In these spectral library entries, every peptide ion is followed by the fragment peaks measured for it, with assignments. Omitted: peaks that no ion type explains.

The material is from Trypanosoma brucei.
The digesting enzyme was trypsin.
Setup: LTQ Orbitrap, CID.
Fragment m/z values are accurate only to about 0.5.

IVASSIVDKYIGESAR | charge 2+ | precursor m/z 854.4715
333.3   201 <y3>
440.3   147 <b5-H2O>
462.5   204 <y8++>
519.4   539 <y5>
520.3   191 <y5 M+1>
569.5   155 <y10++>
632.4   435 <y6>
712.9   209 <y13++>
748.5   797 <y14++>
795.4   541 <y7>
796.5   335 <y7 M+1>
845.8   289 <prec-H2O++>
923.5   860 <y8>
1038.5   636 <y9>
1058.6   161 <b10-H2O>
1137.6   1000 <y10>
1138.5   405 <y10 M+1>
1189.7   216 <b11>
1495.8   169 <y14>
Probability: 99%

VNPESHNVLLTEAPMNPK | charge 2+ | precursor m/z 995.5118
341.3   128 <y3-NH3>
586.2   870 <y5>
636.4   117 <a6>
647.4   135 <b6-NH3>
657.2   513 <y6>
664.4   223 <b6>
778.4   503 <b7>
779.3   164 <b7 M+1>
786.4   296 <y7>
787.3   108 <y7 M+1>
877.5   262 <b8>
887.5   380 <y8>
888.9   1000 <y16++>
946.0   240 <y17++>
973.5   110 <b9-NH3>
1103.6   378 <b10>
1104.7   264 <b10 M+1>
1113.5   955 <y10>
1114.5   258 <y10 M+1>
1204.9   85 <b11>
1315.8   180 <b12-H2O>
1326.8   265 <y12>
1327.8   127 <y12 M+1>
1333.9   362 <b12>
1386.7   243 <b13-H2O>
1404.7   588 <b13>
1405.8   505 <b13 M+1>
1463.7   184 <y13>
1464.8   160 <y13 M+1>
1550.9   175 <y14>
Probability: 99%

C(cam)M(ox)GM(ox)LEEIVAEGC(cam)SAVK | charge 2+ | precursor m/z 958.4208
404.3   119 <y4>
512.2   110 <b4>
564.0   72 <y5>
621.3   334 <y6>
625.4   111 <b5>
750.4   652 <y7>
754.2   183 <b6>
803.4   120 <y8-H2O>
821.5   1000 <y8>
822.6   152 <y8 M+1>
883.2   210 <b7>
920.5   960 <y9>
921.5   280 <y9 M+1>
1033.6   130 <y10>
1095.5   409 <b9>
1148.4   150 <b10-H2O>
1162.6   284 <y11>
1166.4   212 <b10>
1295.4   93 <b11>
1296.5   84 <b11 M+1>
1404.5   87 <y13>
1608.9   81 <y15>
1769.6   142 <b16>
Probability: 99%

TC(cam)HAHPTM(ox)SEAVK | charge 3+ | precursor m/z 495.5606
262.1   88 <b2>
304.2   48 <b5++>
399.1   63 <b3>
408.7   252 <y11+++>
439.8   700 <y8++>
470.1   97 <b4>
476.9   37 <b8++>
544.0   142 <y10++>
575.8   87 <b10-H2O++>
584.8   51 <b10++>
603.3   106 <y11-H2O++>
607.3   354 <b5>
608.4   89 <b5 M+1>
612.5   1000 <y11++>
620.2   73 <b11++>
670.0   85 <b12++>
680.3   82 <y6>
692.2   80 <y12++>
878.5   110 <y8>
879.4   39 <y8 M+1>
1015.4   61 <y9>
Probability: 99%

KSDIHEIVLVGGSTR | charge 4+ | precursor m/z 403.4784
239.3   81 <y5++>
331.3   28 <b3>
363.3   22 <y3>
379.0   173 <b10+++>
420.3   49 <y4>
421.3   13 <y4 M+1>
459.3   126 <y5-H2O>
461.8   63 <b8++>
477.3   353 <y5>
478.3   31 <y5 M+1>
518.5   1000 <b9++>
568.0   594 <b10++>
596.5   51 <b11++>
Probability: 99%